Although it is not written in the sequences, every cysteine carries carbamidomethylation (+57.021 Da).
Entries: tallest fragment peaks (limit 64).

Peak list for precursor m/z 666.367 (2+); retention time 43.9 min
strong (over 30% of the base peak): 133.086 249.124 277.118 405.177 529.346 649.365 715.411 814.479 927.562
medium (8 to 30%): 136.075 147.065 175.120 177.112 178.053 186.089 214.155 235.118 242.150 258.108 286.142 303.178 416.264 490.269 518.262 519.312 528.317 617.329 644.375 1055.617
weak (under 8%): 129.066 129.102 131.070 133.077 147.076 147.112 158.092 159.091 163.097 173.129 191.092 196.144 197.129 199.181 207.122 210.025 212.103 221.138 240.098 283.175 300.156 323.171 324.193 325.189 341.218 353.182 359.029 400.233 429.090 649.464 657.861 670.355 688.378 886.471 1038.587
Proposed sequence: FEQLVADLIQR (near certain)
Mods: none; Molecular formula: C60H98N16O18; Calculated mass: 1330.7245 Da; Intensity explained: 68%; Cleavages seen: 9 of 10; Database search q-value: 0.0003; Source protein: Heat shock 70 kDa protein, mitochondrial (mhsp70, Q8I0H7); Protein's organism: Dictyostelium discoideum; Observed mass: 1330.719 Da
Matched peaks: 158.092 = y1-NH3+, 175.120 = y1+, 214.155 = int QL-CO, 240.098 = int EQ-H2O, 242.150 = int QL, 249.124 = a2+, 258.108 = int EQ, 277.118 = b2+, 286.142 = int VAD, 300.156 = int ADL, 303.178 = y2+, 341.218 = int QLV, 405.177 = b3+, 416.264 = y3+, 490.269 = a4+, 518.262 = b4+, 519.312 = y9-H2O++, 528.317 = y9++, 529.346 = y4+, 617.329 = b5+, 644.375 = y5+, 657.861 = precursor-NH3++, 670.355 = b6-H2O+, 715.411 = y6+, 814.479 = y7+, 927.562 = y8+, 1038.587 = y9-NH3+, 1055.617 = y9+

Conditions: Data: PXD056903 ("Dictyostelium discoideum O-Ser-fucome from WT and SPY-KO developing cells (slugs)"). The sample under study is from Dictyostelium discoideum. Experimental condition: strain: AX3; genotype: wild type; treatment: immunoprecipitation with anti-O-Ser-fucose antibody; extract: anti-FOS immunoprecipitate. Cleavage enzyme: trypsin. Which instrument and fragmentation? Q Exactive Plus and HCD.